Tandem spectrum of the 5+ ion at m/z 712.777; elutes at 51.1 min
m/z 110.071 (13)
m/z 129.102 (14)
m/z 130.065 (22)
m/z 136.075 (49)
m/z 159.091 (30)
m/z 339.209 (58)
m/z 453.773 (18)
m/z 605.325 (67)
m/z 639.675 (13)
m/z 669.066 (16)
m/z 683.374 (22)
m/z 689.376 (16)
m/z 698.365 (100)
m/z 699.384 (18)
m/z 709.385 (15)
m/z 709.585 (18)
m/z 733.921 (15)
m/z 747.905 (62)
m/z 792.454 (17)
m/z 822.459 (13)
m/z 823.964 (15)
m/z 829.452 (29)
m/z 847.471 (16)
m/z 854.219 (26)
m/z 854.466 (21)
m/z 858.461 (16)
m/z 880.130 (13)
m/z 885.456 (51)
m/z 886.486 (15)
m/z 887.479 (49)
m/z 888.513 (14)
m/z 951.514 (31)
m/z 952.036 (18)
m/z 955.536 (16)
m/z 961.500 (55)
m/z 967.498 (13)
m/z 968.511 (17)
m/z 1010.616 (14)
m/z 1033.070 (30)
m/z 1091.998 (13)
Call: LRRNLQNNAEWVYQGAIRQIDDIDVRFQK at M+1 (0.85)
Calculated mass: 3557.8604 Da | Protein match: Apolipoprotein B-100 (APOB, P04114) | Position in protein: 4104-4132 | Measured neutral mass: 3558.849 Da (M+1 peak) | Stretches of unproven order: L1-E10, G15-D22, I23-D24, V25-K29
Peak identities:
m/z 110.071 (13) = n/a
m/z 129.102 (14) = y1-H2O
m/z 130.065 (22) = n/a
m/z 136.075 (49) = imm(Y)
m/z 159.091 (30) = imm(W)
m/z 339.209 (58) = y5 2+
m/z 453.773 (18) = n/a
m/z 605.325 (67) = b10 2+
m/z 639.675 (13) = n/a
m/z 669.066 (16) = n/a
m/z 683.374 (22) = n/a
m/z 689.376 (16) = n/a
m/z 698.365 (100) = b11 2+
m/z 699.384 (18) = n/a
m/z 709.385 (15) = n/a
m/z 709.585 (18) = n/a
m/z 733.921 (15) = n/a
m/z 747.905 (62) = b12 2+
m/z 792.454 (17) = n/a
m/z 822.459 (13) = n/a
m/z 823.964 (15) = n/a
m/z 829.452 (29) = n/a
m/z 847.471 (16) = n/a
m/z 854.219 (26) = n/a
m/z 854.466 (21) = n/a
m/z 858.461 (16) = n/a
m/z 880.130 (13) = n/a
m/z 885.456 (51) = b22 3+
m/z 886.486 (15) = n/a
m/z 887.479 (49) = y15 2+
m/z 888.513 (14) = n/a
m/z 951.514 (31) = y16 2+
m/z 952.036 (18) = n/a
m/z 955.536 (16) = n/a
m/z 961.500 (55) = b24 3+
m/z 967.498 (13) = n/a
m/z 968.511 (17) = n/a
m/z 1010.616 (14) = n/a
m/z 1033.070 (30) = n/a
m/z 1091.998 (13) = n/a

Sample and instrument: Source species: Homo sapiens. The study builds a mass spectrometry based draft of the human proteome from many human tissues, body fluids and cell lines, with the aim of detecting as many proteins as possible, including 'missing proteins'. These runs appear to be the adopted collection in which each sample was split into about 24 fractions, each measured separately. Proteolytic enzyme: trypsin. MS2 fragmentation method: HCD.